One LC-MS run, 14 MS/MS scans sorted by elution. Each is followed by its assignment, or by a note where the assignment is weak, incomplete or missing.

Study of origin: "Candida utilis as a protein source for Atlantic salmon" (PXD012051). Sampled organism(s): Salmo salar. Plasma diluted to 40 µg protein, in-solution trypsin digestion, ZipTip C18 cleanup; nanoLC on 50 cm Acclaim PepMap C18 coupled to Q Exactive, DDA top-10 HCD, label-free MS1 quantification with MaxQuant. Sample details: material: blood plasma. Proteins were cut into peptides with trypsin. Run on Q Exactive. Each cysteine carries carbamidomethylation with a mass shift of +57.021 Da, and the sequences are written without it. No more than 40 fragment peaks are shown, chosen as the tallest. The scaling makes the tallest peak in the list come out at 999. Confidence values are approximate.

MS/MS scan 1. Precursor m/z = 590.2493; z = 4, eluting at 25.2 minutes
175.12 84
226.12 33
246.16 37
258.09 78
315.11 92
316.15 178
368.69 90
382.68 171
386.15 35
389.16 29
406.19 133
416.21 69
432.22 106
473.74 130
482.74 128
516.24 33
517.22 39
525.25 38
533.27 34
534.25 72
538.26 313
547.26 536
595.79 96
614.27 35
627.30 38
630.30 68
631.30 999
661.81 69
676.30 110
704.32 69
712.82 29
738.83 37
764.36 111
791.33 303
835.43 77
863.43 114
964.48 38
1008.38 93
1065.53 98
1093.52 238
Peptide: RVCPGGHVTEPCGCCPQCAR [near certain, 99%]
Annotated peaks: 175.12 (y1), 226.12 (internal PQ), 246.16 (y2), 258.09 (internal CP), 315.11 (internal CPG), 316.15 (y5^2), 382.68 (b7^2), 386.15 (internal CPQ), 389.16 (y3-NH3), 406.19 (y3), 416.21 (b3), 432.22 (b8^2), 473.74 (b9-H2O^2), 482.74 (b9^2), 517.22 (y4-NH3), 534.25 (y4), 538.26 (b10-H2O^2), 547.26 (b10^2), 595.79 (b11^2), 614.27 (y5-NH3), 627.30 (b6), 631.30 (y5), 704.32 (b13^2), 764.36 (b7), 791.33 (y6), 835.43 (a8), 863.43 (b8), 964.48 (b9), 1008.38 (y8), 1065.53 (a10), 1093.52 (b10)

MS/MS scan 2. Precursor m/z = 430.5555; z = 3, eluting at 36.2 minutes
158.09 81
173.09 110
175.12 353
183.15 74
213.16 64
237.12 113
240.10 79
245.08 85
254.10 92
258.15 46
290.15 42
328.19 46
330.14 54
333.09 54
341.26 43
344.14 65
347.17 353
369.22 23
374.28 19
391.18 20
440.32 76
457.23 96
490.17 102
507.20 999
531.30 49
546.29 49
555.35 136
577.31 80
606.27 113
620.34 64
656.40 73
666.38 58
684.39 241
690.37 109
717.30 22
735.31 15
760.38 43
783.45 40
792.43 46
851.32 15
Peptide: KVLVDEVCGDR [near certain, 99%]
Annotated peaks: 158.09 (y1-NH3), 175.12 (y1), 213.16 (internal VL), 245.08 (internal DE), 254.10 (y4^2), 290.15 (y2), 328.19 (internal LVD), 330.14 (y3-NH3), 333.09 (internal CGD), 341.26 (b3), 344.14 (internal VDE), 347.17 (y3), 440.32 (b4), 457.23 (internal LVDE), 490.17 (y4-NH3), 507.20 (y4), 555.35 (b5), 606.27 (y5), 656.40 (a6), 666.38 (b6-H2O), 684.39 (b6), 717.30 (y6-H2O), 735.31 (y6), 783.45 (b7)

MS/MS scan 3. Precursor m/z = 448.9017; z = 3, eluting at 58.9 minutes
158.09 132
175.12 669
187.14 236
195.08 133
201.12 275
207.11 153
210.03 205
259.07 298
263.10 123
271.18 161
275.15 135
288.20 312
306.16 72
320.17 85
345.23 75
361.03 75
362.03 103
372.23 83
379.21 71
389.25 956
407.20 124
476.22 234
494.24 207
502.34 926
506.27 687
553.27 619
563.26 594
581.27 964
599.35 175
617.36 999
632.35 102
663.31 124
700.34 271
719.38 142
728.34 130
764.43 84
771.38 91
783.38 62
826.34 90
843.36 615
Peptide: RYSSSFDLTIR [near certain, 99%]
Annotated peaks: 158.09 (y1-NH3), 175.12 (y1), 263.10 (internal FD), 271.18 (y2-NH3), 288.20 (y2), 320.17 (b2), 379.21 (a3), 389.25 (y3), 407.20 (b3), 476.22 (b4-H2O), 494.24 (b4), 502.34 (y4), 553.27 (a5), 563.26 (b5-H2O), 581.27 (b5), 599.35 (y5-H2O), 617.36 (y5), 700.34 (a6), 728.34 (b6), 764.43 (y6), 826.34 (b7-NH3), 843.36 (b7)

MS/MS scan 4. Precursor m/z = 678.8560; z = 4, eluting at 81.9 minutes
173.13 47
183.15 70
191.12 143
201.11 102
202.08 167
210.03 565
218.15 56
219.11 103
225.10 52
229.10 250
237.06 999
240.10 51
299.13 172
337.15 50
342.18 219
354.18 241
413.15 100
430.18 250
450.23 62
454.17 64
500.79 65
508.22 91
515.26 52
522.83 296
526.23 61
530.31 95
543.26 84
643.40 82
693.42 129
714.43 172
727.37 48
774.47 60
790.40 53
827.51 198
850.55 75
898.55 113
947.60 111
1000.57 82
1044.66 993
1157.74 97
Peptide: AFVTSHIYNIIHSNDPETIKLGDK [toss-up, 60%]
Annotated peaks: 191.12 (a2), 201.11 (b2-H2O), 219.11 (b2), 500.79 (y9^2), 727.37 (y13^2), 774.47 (y7), 790.40 (b14-H2O^2), 1000.57 (y9)

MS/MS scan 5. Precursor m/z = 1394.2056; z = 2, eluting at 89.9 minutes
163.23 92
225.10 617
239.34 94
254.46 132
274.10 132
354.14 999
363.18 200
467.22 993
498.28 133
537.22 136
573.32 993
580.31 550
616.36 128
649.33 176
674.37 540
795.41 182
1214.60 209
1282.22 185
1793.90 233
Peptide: SHELISQAQGYLEEGKTEITPLTDK [very likely, 90%]
Annotated peaks: 225.10 (b2), 354.14 (b3), 363.18 (y3), 467.22 (b4), 573.32 (y5), 580.31 (b5), 649.33 (b6-H2O), 674.37 (y6), 795.41 (b7), 1214.60 (b11), 1793.90 (y16)

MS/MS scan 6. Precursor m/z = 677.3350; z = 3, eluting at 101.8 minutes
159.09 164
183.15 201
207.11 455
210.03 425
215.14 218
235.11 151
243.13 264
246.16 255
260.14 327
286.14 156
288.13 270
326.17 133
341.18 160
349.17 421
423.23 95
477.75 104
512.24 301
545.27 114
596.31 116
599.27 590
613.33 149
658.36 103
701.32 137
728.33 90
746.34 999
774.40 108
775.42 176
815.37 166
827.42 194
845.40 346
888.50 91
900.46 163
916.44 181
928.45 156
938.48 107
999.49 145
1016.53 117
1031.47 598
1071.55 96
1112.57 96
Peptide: TWKELANGVDAVFSYSDK [near certain, 99%]
Annotated peaks: 159.09 (immonium W), 207.11 (internal FS-CO), 215.14 (internal EL-CO), 235.11 (internal FS), 243.13 (internal EL), 260.14 (a2), 286.14 (internal VDA), 288.13 (b2), 349.17 (y3), 512.24 (y4), 545.27 (b4), 599.27 (y5), 658.36 (b5), 728.33 (y6-H2O), 746.34 (y6), 845.40 (y7), 900.46 (b8), 916.44 (y8), 1031.47 (y9)

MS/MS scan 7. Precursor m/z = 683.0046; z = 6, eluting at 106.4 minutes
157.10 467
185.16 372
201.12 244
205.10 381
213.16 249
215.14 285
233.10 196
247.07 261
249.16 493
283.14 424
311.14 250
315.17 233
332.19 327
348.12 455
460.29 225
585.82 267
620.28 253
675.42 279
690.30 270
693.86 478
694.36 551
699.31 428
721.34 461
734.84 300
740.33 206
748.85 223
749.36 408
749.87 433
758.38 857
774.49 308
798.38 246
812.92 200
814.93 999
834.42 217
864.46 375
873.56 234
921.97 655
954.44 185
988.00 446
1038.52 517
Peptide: LSNVNQMEHGETGVVFYLTMDVLETDCHVVSKKNAK [very likely, 90%]
Annotated peaks: 157.10 (internal GV), 185.16 (internal VL-CO), 201.12 (b2), 205.10 (internal TM-CO), 213.16 (internal VL), 215.14 (internal LT), 233.10 (internal TM), 247.07 (internal MD), 283.14 (internal FY-CO), 311.14 (internal FY), 315.17 (b3), 332.19 (y3), 348.12 (internal TMD), 460.29 (y4), 585.82 (y10^2), 675.42 (y6), 690.30 (b13-H2O^2), 693.86 (y12^2), 694.36 (y12^2 isotope), 699.31 (b13^2), 740.33 (b14-NH3^2), 748.85 (b14^2), 749.87 (y13-NH3^2), 758.38 (y13^2), 774.49 (y7), 798.38 (b15^2), 814.93 (y14^2), 864.46 (y15^2), 873.56 (y8), 921.97 (y16^2)

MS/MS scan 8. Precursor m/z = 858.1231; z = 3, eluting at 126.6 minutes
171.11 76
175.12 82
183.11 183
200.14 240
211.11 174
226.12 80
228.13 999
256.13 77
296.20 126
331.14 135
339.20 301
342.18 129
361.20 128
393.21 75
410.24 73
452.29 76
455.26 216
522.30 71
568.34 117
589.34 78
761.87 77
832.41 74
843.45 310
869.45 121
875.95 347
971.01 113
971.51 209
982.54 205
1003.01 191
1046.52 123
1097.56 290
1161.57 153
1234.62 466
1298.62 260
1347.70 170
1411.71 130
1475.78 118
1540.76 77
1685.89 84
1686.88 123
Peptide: INLNLGPTPIQIHDLTYM[Oxidation]FLSR [very likely, 90%]
Annotated peaks: 171.11 (internal LG), 175.12 (y1), 200.14 (a2), 211.11 (b2-NH3), 228.13 (b2), 256.13 (internal GPT), 339.20 (internal PIQ), 342.18 (internal NLN), 452.29 (internal PIQI), 455.26 (b4), 522.30 (y4), 568.34 (b5), 589.34 (internal PIQIH), 761.87 (y12-NH3^2), 832.41 (y6), 869.45 (y7-CH4SO), 971.01 (y17-CH4SO^2), 971.51 (y17-CH4SO^2 isotope), 982.54 (y8-CH4SO), 1003.01 (y17^2), 1046.52 (y8), 1097.56 (y9-CH4SO), 1161.57 (y9), 1234.62 (y10-CH4SO), 1298.62 (y10), 1347.70 (y11-CH4SO), 1411.71 (y11), 1685.89 (y14-CH4SO)

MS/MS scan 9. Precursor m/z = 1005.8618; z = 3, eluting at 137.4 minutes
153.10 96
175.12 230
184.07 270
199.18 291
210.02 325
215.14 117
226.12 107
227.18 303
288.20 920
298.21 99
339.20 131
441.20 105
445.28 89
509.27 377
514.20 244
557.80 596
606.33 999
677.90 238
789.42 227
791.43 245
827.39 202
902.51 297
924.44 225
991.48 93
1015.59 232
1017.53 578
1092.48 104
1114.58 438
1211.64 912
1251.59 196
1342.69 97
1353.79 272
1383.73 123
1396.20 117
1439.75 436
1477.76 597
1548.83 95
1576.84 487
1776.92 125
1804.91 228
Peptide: IIAFIDQVREYEVPMPPPEAIFGDLR [very likely, 90%]
Annotated peaks: 175.12 (y1), 199.18 (a2), 227.18 (b2), 288.20 (y2), 298.21 (b3), 445.28 (b4), 509.27 (y9^2), 557.80 (y10^2), 606.33 (y11^2), 791.43 (y7), 1017.53 (y9), 1114.58 (y10), 1211.64 (y11), 1342.69 (y12), 1439.75 (y13), 1477.76 (b12), 1576.84 (b13), 1804.91 (b15)

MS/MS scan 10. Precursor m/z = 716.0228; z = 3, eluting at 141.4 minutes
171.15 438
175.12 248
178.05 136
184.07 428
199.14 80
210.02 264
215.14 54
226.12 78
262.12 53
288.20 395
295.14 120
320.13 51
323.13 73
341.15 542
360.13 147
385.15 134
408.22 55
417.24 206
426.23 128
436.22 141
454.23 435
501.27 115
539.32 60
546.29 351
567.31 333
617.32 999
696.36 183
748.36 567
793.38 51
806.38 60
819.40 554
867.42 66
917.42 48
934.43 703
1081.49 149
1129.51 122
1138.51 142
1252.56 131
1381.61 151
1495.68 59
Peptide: VVPGADLIENGFDAMAEELR [near certain, 99%]
Annotated peaks: 171.15 (a2), 175.12 (y1), 199.14 (b2), 226.12 (internal PGA), 288.20 (y2), 341.15 (internal PGAD), 417.24 (y3), 454.23 (internal PGADL), 546.29 (y4), 567.31 (internal PGADLI), 617.32 (y5), 748.36 (y6), 819.40 (y7), 934.43 (y8), 1081.49 (y9), 1138.51 (y10), 1252.56 (y11), 1381.61 (y12)

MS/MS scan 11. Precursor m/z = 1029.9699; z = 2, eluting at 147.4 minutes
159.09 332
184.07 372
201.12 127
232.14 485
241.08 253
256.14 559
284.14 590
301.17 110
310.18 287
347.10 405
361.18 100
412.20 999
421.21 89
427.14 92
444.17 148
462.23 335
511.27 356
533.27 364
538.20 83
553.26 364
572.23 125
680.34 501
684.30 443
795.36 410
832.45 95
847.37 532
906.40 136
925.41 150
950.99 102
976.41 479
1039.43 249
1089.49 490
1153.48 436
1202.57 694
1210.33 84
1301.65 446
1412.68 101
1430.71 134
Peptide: GECPWQVLLEYMNEYK [near certain, 99%]
Annotated peaks: 159.09 (immonium W), 310.18 (y2), 347.10 (b3), 412.20 (internal PWQ), 421.21 (y3-H2O), 444.17 (internal CPW), 511.27 (internal PWQV), 538.20 (internal EYMN), 553.26 (y4), 572.23 (internal CPWQ), 684.30 (y5), 847.37 (y6), 976.41 (y7), 1089.49 (y8), 1202.57 (y9), 1301.65 (y10), 1412.68 (y11-NH3)

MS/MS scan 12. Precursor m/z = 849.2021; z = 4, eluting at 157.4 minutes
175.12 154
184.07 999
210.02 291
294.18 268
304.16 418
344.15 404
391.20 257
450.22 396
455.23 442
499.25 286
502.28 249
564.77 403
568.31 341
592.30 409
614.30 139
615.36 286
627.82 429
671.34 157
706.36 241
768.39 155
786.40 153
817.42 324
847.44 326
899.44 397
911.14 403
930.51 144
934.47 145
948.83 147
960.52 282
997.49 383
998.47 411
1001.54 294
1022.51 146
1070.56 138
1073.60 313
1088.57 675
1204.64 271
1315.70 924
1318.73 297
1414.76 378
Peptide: KHGSTIM[Oxidation]GAIGNAVGLIDDLVGGLSALSDLHAFK [very likely, 90%]
Annotated peaks: 294.18 (y2), 304.16 (b6-NH3^2), 344.15 (internal IDD), 450.22 (b9^2), 502.28 (y4), 592.30 (b12^2), 615.36 (y5), 627.82 (b13^2), 817.42 (y7), 899.44 (b9), 930.51 (y8), 1001.54 (y9), 1070.56 (y10-H2O), 1088.57 (y10), 1315.70 (y13), 1414.76 (y14)
Apparently also in the isolation window: ESLKNVDPNMVLMLLNYLYFK [z=3] - 786.40 (b7), 847.44 (y6), 960.52 (y7), 997.49 (b9), 1073.60 (y8), 1204.64 (y9)

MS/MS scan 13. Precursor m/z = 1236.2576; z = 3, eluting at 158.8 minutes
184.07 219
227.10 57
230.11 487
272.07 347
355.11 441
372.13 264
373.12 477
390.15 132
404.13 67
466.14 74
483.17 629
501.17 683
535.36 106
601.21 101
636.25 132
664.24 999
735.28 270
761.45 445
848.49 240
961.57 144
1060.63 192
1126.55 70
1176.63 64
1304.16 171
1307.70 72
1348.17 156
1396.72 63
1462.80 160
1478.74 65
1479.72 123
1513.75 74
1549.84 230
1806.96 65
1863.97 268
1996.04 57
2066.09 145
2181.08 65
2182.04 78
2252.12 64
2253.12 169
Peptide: CQTQYAFDSPSAVADAMGGSLSGVMDVLSPEFIKK [very likely, 90%]
Annotated peaks: 227.10 (internal PE), 230.11 (internal QT), 272.07 (b2-NH3), 372.13 (b3-H2O), 373.12 (b3-NH3), 390.15 (b3), 501.17 (b4-NH3), 535.36 (y4), 664.24 (b5-NH3), 735.28 (b6-NH3), 761.45 (y6), 848.49 (y7), 961.57 (y8), 1060.63 (y9), 1462.80 (y13), 1513.75 (y30^2), 1549.84 (y14), 1806.96 (y17), 1863.97 (y18), 2066.09 (y20), 2181.08 (y21), 2252.12 (y22), 2253.12 (y22 isotope)

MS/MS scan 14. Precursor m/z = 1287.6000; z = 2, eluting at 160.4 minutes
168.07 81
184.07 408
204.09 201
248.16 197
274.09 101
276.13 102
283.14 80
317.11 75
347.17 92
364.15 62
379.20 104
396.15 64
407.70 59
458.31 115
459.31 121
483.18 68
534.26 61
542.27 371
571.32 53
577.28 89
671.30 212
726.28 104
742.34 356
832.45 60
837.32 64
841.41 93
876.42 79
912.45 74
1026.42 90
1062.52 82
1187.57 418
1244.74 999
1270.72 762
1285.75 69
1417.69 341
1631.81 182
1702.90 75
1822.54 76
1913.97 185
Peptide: GGDYSYTQATIMVFQAVAEYMTK [very likely, 90%]
Annotated peaks: 248.16 (y2), 347.17 (internal FQA), 379.20 (y3), 542.27 (y4), 671.30 (y5), 726.28 (b7-H2O), 742.34 (y6), 841.41 (y7), 912.45 (y8), 1026.42 (b10-H2O), 1187.57 (y10), 1417.69 (y12), 1631.81 (y14), 1913.97 (y17-H2O)